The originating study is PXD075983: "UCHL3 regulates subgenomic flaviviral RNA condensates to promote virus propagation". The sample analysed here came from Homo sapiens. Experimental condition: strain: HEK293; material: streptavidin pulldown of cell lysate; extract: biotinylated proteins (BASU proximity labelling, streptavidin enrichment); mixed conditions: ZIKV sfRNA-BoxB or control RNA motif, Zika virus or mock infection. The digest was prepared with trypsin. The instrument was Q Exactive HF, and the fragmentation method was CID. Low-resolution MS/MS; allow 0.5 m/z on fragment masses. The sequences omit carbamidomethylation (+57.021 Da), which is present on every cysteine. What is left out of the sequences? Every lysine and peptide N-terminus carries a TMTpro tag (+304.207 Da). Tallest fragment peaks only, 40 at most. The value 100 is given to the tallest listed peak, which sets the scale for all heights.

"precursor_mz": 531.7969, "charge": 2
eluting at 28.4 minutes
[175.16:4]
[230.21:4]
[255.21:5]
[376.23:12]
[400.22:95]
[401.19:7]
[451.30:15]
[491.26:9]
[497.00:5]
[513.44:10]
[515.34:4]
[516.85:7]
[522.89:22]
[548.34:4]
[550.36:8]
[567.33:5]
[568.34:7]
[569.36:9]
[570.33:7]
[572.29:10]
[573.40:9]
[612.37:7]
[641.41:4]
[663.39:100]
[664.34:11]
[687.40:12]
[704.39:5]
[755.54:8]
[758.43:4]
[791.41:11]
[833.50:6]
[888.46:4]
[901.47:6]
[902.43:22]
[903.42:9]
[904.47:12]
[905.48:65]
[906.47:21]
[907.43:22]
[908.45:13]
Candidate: GENVSPR (confidence 90%)
Modified residues: only the fixed ones
Precursor mass error: +0.2 ppm
Share of listed intensity explained: 14%
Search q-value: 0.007
Taxon: Homo sapiens
Fragment annotation: 175.16 y1, 255.21 y2-NH3, 491.26 b2, 522.89 parent-H2O^2, 572.29 y5, 687.40 b4-NH3, 704.39 b4, 791.41 b5, 888.46 b6